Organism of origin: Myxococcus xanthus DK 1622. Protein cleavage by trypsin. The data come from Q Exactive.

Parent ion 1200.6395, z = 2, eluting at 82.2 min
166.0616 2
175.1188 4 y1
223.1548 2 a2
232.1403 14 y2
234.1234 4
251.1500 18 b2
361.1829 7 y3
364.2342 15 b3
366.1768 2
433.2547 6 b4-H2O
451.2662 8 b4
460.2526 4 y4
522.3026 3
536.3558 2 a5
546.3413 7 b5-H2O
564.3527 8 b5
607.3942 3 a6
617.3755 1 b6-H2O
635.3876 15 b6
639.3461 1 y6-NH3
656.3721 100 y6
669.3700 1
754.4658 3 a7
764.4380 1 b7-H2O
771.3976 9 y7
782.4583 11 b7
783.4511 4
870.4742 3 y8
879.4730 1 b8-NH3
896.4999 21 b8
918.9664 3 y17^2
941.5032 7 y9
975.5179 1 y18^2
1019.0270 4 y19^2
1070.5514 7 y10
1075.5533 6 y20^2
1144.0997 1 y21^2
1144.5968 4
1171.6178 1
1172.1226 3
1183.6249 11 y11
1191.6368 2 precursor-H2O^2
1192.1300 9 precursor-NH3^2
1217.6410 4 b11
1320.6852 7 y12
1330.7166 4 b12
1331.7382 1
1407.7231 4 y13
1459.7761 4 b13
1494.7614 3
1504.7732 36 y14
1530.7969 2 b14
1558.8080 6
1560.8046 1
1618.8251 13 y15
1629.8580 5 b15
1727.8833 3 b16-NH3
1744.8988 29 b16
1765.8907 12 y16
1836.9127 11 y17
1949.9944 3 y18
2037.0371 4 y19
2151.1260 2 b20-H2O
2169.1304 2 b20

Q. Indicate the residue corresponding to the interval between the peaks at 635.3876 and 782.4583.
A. They sit 147.0707 apart, and that matches phenylalanine (F) (residue mass 147.0684).

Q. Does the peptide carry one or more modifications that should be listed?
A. No, nothing to report.

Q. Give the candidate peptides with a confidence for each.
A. LHLSLAFNPSHLEAVDPVVEGR, 99%

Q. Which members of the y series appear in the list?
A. y1, y2, y3, y4, y6, y7, y8, y9, y10, y11, y12, y13, y14, y15, y16, y17, y18, y19, y20 and y21.

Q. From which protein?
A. oxoglutarate dehydrogenase (succinyl-transferring) (sucA, Q1CZK3), residues 329 to 350.

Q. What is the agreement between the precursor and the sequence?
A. The m/z should be 1200.6371 in theory, so the error is +2.0 ppm.